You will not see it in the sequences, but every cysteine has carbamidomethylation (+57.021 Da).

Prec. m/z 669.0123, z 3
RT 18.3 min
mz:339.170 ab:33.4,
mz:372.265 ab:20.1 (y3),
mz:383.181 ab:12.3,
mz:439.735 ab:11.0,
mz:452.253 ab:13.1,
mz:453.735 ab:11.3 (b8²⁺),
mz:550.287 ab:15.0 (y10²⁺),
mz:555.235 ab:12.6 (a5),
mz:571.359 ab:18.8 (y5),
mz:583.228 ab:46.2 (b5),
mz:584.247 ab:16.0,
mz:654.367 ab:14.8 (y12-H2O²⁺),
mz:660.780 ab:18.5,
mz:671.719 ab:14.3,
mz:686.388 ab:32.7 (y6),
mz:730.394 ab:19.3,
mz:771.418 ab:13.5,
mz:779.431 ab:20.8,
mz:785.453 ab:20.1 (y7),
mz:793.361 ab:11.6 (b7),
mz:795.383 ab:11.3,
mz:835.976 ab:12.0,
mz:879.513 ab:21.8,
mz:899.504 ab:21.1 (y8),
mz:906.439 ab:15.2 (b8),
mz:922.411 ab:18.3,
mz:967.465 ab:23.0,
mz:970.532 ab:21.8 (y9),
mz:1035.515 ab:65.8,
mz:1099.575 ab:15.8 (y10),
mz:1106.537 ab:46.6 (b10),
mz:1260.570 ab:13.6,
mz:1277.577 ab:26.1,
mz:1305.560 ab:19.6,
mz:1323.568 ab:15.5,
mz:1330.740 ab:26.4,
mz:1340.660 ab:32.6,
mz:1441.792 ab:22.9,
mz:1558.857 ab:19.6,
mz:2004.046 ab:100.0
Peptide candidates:
- GECHVPILEANVDAQPKK (99%)
Theoretical neutral mass: 2004.0099 Da
Mass error: +2.6 ppm
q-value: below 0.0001
Protein: Complement factor H-related protein 5 (CFHR5, Q9BXR6)
Position in protein: 145-162
Order taken from the database: G1-V5, P6-I7, A14-Q15, P16-K18

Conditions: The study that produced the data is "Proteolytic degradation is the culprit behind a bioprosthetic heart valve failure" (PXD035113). Sample species: Homo sapiens. Digestion of the proteins employed trypsin. Tandem mass spectra were obtained on maXis.